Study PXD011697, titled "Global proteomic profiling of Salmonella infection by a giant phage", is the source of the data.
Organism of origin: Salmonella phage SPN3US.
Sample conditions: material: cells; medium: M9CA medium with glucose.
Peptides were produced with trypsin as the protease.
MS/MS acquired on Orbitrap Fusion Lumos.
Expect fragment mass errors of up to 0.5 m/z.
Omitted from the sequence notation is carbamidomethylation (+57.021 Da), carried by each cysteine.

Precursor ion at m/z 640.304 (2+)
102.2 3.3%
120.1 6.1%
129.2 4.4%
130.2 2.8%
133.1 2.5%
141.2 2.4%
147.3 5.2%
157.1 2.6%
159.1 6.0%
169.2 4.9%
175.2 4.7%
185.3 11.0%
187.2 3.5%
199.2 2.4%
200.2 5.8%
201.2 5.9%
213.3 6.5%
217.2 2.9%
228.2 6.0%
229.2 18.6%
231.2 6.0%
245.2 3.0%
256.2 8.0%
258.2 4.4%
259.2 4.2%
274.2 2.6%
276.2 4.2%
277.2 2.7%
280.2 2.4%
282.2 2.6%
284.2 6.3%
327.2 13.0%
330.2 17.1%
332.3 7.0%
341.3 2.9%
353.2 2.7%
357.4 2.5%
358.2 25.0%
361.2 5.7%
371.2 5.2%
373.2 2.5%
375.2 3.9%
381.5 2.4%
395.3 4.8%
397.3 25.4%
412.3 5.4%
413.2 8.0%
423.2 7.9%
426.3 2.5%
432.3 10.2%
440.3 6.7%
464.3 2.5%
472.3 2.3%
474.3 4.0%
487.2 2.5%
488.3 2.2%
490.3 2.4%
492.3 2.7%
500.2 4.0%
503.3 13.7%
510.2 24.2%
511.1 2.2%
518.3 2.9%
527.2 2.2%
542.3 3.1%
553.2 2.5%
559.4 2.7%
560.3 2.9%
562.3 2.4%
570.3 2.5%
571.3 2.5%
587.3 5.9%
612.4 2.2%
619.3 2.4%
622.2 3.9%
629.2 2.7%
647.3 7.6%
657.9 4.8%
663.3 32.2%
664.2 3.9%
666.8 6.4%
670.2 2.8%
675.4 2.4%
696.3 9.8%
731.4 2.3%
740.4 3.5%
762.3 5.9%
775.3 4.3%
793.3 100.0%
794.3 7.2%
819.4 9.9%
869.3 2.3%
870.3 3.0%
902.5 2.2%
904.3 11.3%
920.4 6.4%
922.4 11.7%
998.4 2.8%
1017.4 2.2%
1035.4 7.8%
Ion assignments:
y2	276.2
y3	423.2
y4	510.2
y5	696.3
y6	793.3
y6^2	397.3
y7	922.4
b3	358.2
b4	487.2
y6-H2O	775.3
y7-H2O	904.3
a2	231.2
a3	330.2
Imm-F	120.1
Imm-W	159.1
y4 M+1	511.1
y6 M+1	794.3
Rank 1: (-17.03)-QFVEPWSFEK
Match confidence: high
Could also be: none
Modifications: cyclisation to pyroglutamate on the N-terminus; Calculated monoisotopic mass: 1278.5921 Da; Matched intensity: 40%; Backbone bonds with an ion: 6 of 9; From protein: Nucleotide pyrophosphohydrolase (SPN3US_0235, G5DEX8); Location: 35-44; Species: Salmonella phage; Neutral mass: 1278.593 Da; Residues whose order the peaks leave open: Q1-V3, E9-K10